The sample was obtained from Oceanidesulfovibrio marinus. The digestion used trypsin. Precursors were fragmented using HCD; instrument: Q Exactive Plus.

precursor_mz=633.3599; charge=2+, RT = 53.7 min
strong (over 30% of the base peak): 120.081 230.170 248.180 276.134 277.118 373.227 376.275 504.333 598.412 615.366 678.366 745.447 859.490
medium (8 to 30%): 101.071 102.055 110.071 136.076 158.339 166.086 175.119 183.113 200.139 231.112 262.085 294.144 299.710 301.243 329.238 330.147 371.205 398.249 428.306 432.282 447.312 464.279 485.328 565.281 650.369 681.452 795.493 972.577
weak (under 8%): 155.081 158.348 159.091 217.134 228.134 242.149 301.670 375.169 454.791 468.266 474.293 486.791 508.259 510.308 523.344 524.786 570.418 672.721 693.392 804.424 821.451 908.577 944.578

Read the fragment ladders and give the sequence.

In neutral form, the 2+ precursor at m/z 633.3599 has a mass of 1264.705 Da.

The b series is read from the N-terminus and starts from a proton (1.007):
b1 329.238: +328.231 = V with the terminal +229.16
b2 428.306: +99.068 = V
b3 485.328: +57.022 = G
b4 598.412: +113.084 = L/I
b5 745.447: +147.035 = M(+15.99)
b6 859.490: +114.043 = N
b7 972.577: +113.087 = L/I
From: last b ion; to: whole peptide (MH+ - H2O); difference: 275.12 = a gap consistent with F + Q

Result: (+229.16)-VVGLM(+15.99)NL<275.12>, incomplete where a mass is shown. Mass does not tell L from I, so L stands for either.

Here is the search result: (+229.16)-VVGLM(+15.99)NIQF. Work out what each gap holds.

The gap of 275.12 is QF, calculated 275.127.
Its calculated mass is 1264.705 Da, and the precursor gives 1264.705.

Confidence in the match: high
Assignments: imm(Q) = 101.071; imm(F) = 120.081; y1 = 166.086; tag ion = 230.170; y2-H2O = 276.134; y2-NH3 = 277.118; y2 = 294.144; a1 = 301.243; b1 = 329.238; internal LM(+15.99)N = 375.169; b2 = 428.306; b3 = 485.328; a4 = 570.418; b4 = 598.412; b5-CH4SO = 681.452; b5 = 745.447; b6-CH4SO = 795.493; b6 = 859.490; b7-CH4SO = 908.577; a7 = 944.578; b7 = 972.577